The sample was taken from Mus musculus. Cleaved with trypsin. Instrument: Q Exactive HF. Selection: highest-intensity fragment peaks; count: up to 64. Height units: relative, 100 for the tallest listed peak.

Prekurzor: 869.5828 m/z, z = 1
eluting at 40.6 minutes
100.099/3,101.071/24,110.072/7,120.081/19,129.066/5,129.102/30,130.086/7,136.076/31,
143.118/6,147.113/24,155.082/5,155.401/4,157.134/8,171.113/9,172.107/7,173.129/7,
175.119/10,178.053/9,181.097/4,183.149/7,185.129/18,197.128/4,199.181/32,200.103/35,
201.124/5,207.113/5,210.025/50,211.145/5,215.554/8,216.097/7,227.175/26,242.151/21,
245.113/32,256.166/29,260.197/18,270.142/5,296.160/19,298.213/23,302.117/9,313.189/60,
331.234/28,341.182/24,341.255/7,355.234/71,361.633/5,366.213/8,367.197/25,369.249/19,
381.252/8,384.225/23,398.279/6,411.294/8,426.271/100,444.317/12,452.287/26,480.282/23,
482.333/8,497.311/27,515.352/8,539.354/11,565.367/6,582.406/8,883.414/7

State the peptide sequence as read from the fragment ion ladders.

The precursor ion at m/z 869.5828 carries charge 1+, so its neutral mass is 868.576 Da.

y ladder from the C-terminus, baseline water + proton = 19.018:
y1 147.113: +128.095 = K
y2 260.197: +113.084 = L/I
y3 331.234: +71.037 = A
y4 444.317: +113.083 = L/I
y5 515.352: +71.035 = A
From the last y ion up to MH+: 354.23 = unidentified residues

From a start of one proton (1.007), the b ions read from the N-terminal end:
b2 227.175: +226.168 = maybe L/I + L/I
b3 355.234: +128.059 = Q
b4 426.271: +71.037 = A
b5 539.354: +113.083 = L/I
The whole peptide (MH+ - H2O) lies 312.22 above the last b ion, matching maybe R + R

These steps get as far as [gap 226.168]QALALK, leaving the gaps open. L stands for leucine or isoleucine, which have the same mass.

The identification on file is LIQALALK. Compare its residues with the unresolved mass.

The gap of 226.168 is LI, calculated 226.168.
The peptide's calculated mass is 868.575 Da.

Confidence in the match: 99%
Assigned peaks: {"426.271": "b4", "355.234": "b3", "313.189": "internal-IQA", "199.181": "a2", "129.102": "y1-H2O", "256.166": "internal-ALA", "331.234": "y3", "227.175": "b2", "101.071": "imm(Q)", "147.113": "y1", "298.213": "internal-LAL", "384.225": "internal-QALA", "369.249": "internal-ALAL", "260.197": "y2", "444.317": "y4", "539.354": "b5", "515.352": "y5", "398.279": "a4"}